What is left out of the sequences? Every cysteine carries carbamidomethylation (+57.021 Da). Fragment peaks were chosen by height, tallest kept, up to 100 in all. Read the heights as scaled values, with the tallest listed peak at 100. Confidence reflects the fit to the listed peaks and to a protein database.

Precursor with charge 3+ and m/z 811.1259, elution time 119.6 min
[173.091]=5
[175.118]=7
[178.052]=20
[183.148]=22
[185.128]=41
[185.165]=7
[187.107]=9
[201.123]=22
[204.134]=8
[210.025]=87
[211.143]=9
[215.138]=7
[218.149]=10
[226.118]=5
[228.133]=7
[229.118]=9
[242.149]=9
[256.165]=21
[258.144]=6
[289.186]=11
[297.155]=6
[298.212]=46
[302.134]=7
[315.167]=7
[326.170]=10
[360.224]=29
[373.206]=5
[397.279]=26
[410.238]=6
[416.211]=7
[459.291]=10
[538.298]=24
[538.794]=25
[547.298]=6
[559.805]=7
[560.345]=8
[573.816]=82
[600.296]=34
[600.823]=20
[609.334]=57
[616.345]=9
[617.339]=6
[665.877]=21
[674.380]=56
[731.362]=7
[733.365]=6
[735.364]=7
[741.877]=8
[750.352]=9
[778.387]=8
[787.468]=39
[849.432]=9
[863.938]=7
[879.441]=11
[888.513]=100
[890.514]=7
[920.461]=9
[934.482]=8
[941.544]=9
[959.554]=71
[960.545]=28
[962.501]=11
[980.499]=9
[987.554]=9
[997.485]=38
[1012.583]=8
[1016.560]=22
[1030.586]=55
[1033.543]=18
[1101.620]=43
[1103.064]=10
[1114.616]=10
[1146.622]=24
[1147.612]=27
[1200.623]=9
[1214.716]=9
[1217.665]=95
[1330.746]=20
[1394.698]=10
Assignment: AILVIAEHNNAALAAATLNTVAAAK, probability 0.99
Modifications: none | Elemental formula: C107H183N31O33 | Monoisotopic mass: 2430.3595 Da | Matched intensity: 63% | Organism: Pseudomonas aeruginosa | Measured neutral mass: 2430.356 Da | Order not shown by the fragments: A1-I2, I5-N10, A24-K25
Assigned peaks:
173.091: int AT
185.128: b2
201.123: y2-NH3
215.138: int TL
218.149: y2
228.133: int LN
242.149: int VAA
256.165: int AAL
289.186: y3
297.155: int NTV-H2O
298.212: b3
315.167: int NTV
360.224: y4
397.279: b4
459.291: y5
538.298: b10++
560.345: y6
573.816: b11++
600.823: b12-NH3++
609.334: b12++
665.877: b13++
674.380: y7
787.468: y8
888.513: y9
941.544: y10-H2O
959.554: y10
1012.583: y11-H2O
1030.586: y11
1101.620: y12
1146.622: b11
1200.623: b12-NH3
1214.716: y13
1217.665: b12
1330.746: b13

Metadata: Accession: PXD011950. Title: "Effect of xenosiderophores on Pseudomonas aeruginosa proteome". Organism: Pseudomonas aeruginosa PAO1. Cells lysed by sonication; protein precipitated with ammonium acetate in methanol, reduced, alkylated and digested with trypsin; nanoLC-MS/MS on an EASY-nLC 1000 with a Q Exactive Plus, label-free shotgun proteomics. Conditions of this sample: strain: PAO1; material: cell lysate; medium: iron-starvation medium. Digested with trypsin.